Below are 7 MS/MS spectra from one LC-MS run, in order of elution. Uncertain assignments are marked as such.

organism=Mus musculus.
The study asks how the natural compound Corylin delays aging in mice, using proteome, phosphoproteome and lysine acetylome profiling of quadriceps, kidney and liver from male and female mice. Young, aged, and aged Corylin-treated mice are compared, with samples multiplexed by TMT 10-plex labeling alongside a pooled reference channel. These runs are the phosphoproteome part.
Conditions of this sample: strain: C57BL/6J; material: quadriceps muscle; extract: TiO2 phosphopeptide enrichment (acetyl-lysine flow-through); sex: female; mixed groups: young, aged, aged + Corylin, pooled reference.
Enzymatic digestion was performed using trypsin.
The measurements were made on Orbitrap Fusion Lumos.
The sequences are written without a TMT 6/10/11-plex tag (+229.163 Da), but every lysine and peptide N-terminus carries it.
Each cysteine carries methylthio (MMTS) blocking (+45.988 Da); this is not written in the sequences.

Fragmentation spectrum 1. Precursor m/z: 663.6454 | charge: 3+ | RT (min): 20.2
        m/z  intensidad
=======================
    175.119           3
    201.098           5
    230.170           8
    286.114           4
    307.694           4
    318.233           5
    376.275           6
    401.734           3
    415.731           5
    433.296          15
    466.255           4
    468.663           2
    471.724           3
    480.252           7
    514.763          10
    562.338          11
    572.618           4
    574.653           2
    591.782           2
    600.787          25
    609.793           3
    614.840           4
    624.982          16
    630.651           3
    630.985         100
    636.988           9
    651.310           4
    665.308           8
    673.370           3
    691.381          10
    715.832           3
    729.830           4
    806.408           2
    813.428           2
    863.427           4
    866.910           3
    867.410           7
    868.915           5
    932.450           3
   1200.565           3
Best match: RVESEES[Phospho]GDEEGK
ID confidence: 0.99
Not ruled out: -
Chemical formula: C72[13C]8H132N19[15N]2O35P
Protein: Protein phosphatase 1 regulatory subunit 7 (Ppp1r7, Q3UM45)
Peak assignments:
m/z 376.275: y1 +K
m/z 433.296: y2 +G
m/z 562.338: y3 +E
m/z 691.381: y4 +E
m/z 806.408: y5 +D
m/z 863.427: y6 +G
m/z 307.694: b3^2 +RVE
m/z 415.731: b5^2 +SE
m/z 480.252: b6^2 +E
m/z 673.370: y4-18
m/z 932.450: y7-98
m/z 813.428: b5-17
m/z 514.763: b7-98^2
m/z 1200.565: b9-98
m/z 600.787: b9-98^2
m/z 665.308: b10-98^2
m/z 729.830: b11-98^2
m/z 630.985: parent-98^3
m/z 230.170: whole tag

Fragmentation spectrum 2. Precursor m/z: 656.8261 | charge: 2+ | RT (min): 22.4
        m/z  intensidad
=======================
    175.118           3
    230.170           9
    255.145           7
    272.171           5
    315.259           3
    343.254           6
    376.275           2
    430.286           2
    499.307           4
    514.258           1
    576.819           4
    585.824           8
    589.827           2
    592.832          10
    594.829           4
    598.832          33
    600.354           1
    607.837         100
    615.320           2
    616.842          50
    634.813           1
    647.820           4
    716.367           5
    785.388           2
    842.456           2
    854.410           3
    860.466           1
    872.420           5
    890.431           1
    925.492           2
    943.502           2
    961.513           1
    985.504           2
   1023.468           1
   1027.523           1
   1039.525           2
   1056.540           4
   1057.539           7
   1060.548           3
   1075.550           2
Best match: LSS[Phospho]TGGQTPR
ID confidence: 0.98
Not ruled out: -
Chemical formula: C48[13C]4H91N15[15N]O21P
Protein: Protein IWS1 homolog (Iws1, Q8C1D8)
Peak assignments:
m/z 175.118: y1 +R
m/z 272.171: y2 +P
m/z 615.320: y6
m/z 716.367: y7 +T
m/z 343.254: b1 +L
m/z 430.286: b2 +S
m/z 255.145: y2-17
m/z 785.388: y8-98
m/z 872.420: y9-98
m/z 499.307: b3-98
m/z 600.354: b4-98
m/z 842.456: b7-98
m/z 943.502: b8-98
m/z 1023.468: b8-18
m/z 315.259: a1
m/z 607.837: parent-98^2
m/z 647.820: parent-18^2
m/z 230.170: whole tag

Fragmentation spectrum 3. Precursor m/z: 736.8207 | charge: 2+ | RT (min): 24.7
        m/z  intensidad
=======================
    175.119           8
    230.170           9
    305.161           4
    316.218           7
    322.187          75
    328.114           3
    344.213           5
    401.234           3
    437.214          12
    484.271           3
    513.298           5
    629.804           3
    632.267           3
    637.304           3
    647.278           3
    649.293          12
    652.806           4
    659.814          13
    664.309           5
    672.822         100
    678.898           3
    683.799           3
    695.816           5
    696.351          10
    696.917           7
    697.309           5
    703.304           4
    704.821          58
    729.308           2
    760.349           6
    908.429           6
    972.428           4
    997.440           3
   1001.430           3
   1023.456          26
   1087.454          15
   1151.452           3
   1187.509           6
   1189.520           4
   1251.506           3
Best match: NGM[Oxidation]M[Oxidation]EPDDFR
ID confidence: 0.99
Not ruled out: -
Chemical formula: C57[13C]4H94N15[15N]O22S2
Protein: Alpha-actinin-3 (Actn3, O88990)
Peak assignments:
m/z 175.119: y1 +R
m/z 322.187: y2 +F
m/z 437.214: y3 +D
m/z 649.293: y5 +PD
m/z 344.213: b1 +N
m/z 401.234: b2 +G
m/z 1151.452: b8
m/z 305.161: y2-17
m/z 632.267: y5-17
m/z 484.271: b3-64
m/z 760.349: b5-64
m/z 972.428: b7-64
m/z 1087.454: b8-64
m/z 316.218: a1
m/z 704.821: parent-64^2
m/z 328.114: int(PDD)
m/z 230.170: whole tag

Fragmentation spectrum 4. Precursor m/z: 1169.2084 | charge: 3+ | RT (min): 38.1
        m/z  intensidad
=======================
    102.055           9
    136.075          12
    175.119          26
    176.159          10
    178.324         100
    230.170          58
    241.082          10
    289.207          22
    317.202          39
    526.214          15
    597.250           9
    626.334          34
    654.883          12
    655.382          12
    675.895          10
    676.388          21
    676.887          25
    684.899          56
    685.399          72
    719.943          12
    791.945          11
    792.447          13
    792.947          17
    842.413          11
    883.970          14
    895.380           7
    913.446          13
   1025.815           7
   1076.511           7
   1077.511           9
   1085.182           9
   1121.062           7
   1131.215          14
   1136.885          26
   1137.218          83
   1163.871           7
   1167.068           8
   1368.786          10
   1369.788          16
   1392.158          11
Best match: SPPDSEAYYGETDS[Phospho]DVDGPATQEKPRR
ID confidence: 0.80
Not ruled out: SPPDSEAYY[Phospho]GETDSDVDGPATQEKPRR [0.05]; other [0.15]
Too few site-determining ions to place the modification firmly.
Protein: Synaptopodin 2-like protein (Synpo2l, Q8BWB1)
Peak assignments under the best match:
m/z 175.119: y1 +R
m/z 1368.786: y10
m/z 684.899: y10^2
m/z 791.945: y12^2 +VD
m/z 317.202: b1 +S
m/z 626.334: b4 +PPD
m/z 842.413: b6 +SE
m/z 913.446: b7 +A
m/z 1076.511: b8 +Y
m/z 675.895: y10-18^2
m/z 676.388: y10-17^2
m/z 883.970: y14-98^2
m/z 289.207: a1
m/z 526.214: int(PPDSE)
m/z 597.250: int(PPDSEA)
m/z 102.055: Imm-E
m/z 136.075: Imm-Y
m/z 230.170: whole tag
m/z 676.887: y10-17^2+i
m/z 685.399: y10^2+i
m/z 792.447: y12^2+i
m/z 792.947: y12^2+2i
m/z 1077.511: b8+i
m/z 1369.788: y10+i

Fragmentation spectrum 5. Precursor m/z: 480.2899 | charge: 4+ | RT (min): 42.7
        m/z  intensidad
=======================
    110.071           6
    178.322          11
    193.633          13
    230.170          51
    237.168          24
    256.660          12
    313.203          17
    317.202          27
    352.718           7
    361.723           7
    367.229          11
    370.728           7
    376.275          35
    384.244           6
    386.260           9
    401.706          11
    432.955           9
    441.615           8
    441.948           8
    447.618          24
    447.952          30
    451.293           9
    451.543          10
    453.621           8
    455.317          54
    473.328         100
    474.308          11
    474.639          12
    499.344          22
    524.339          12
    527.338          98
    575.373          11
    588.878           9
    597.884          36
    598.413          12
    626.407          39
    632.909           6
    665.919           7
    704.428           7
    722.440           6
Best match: SPLVPKS[Phospho]PTPK
ID confidence: 0.65
Not ruled out: SPLVPKSPT[Phospho]PK [0.35]
Too few site-determining ions to place the modification firmly.
Protein: Alpha-parvin (Parva, Q9EPC1)
Peak assignments under the best match:
m/z 376.275: y1 +K
m/z 473.328: y2 +P
m/z 237.168: y2^2
m/z 317.202: b1 +S
m/z 527.338: b3 +PL
m/z 626.407: b4 +V
m/z 455.317: y2-18
m/z 370.728: y5-98^2
m/z 597.884: y7-98^2
m/z 575.373: b7-98^2
m/z 386.260: a2
m/z 499.344: a3
m/z 598.413: a4
m/z 230.170: whole tag

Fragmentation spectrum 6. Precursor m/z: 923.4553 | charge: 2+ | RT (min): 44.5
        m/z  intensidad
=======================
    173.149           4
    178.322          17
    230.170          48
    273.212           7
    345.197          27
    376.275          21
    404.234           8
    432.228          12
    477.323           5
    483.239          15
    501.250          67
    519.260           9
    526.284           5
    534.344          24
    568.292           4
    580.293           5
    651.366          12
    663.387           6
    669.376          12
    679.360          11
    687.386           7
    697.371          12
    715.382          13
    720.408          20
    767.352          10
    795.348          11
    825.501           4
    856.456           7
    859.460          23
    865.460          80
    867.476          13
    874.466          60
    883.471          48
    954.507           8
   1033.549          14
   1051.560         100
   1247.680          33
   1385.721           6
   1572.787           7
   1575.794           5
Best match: DSS[Phospho]PVPSFGEGTK
ID confidence: 0.99
Not ruled out: -
Chemical formula: C72[13C]8H127N16[15N]2O29P
Protein: Family with sequence similarity 98, member C (Fam98c, E9PYD1)
Peak assignments:
m/z 376.275: y1 +K
m/z 477.323: y2 +T
m/z 534.344: y3 +G
m/z 663.387: y4 +E
m/z 720.408: y5 +G
m/z 867.476: y6 +F
m/z 954.507: y7 +S
m/z 1051.560: y8 +P
m/z 526.284: y8^2
m/z 1247.680: y10 +PV
m/z 345.197: b1 +D
m/z 432.228: b2 +S
m/z 795.348: b5 +S[Phospho]PV
m/z 1033.549: y8-18
m/z 501.250: b3-98
m/z 697.371: b5-98
m/z 404.234: a2
m/z 767.352: a5
m/z 874.466: parent-98^2
m/z 230.170: whole tag

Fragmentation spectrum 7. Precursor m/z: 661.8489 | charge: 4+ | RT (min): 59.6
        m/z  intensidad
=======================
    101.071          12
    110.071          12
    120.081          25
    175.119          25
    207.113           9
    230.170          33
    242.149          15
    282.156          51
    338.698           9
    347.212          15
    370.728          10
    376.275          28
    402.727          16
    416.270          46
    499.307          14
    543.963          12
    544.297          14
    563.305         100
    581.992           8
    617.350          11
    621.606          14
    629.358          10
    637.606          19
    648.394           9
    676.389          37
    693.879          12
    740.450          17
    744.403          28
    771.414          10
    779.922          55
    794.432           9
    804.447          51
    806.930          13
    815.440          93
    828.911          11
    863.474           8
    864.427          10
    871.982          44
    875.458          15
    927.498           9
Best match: SVM[Oxidation]LQIAATELEKEES[Phospho]RR
ID confidence: 0.98
Not ruled out: -
Chemical formula: C103[13C]8H193N28[15N]2O39PS
Protein: Troponin I, fast skeletal muscle (Tnni2, P13412)
Peak assignments:
m/z 175.119: y1 +R
m/z 828.911: y11^2
m/z 864.427: y12^2 +A
m/z 416.270: b2 +SV
m/z 563.305: b3 +M[Oxidation]
m/z 676.389: b4 +L
m/z 804.447: b5 +Q
m/z 629.358: y8-98^2
m/z 693.879: y9-98^2
m/z 744.403: y10-98^2
m/z 779.922: y11-98^2
m/z 815.440: y12-98^2
m/z 871.982: y13-98^2
m/z 499.307: b3-64
m/z 740.450: b5-64
m/z 648.394: a4
m/z 242.149: int(LQ)
m/z 101.071: Imm-Q
m/z 230.170: whole tag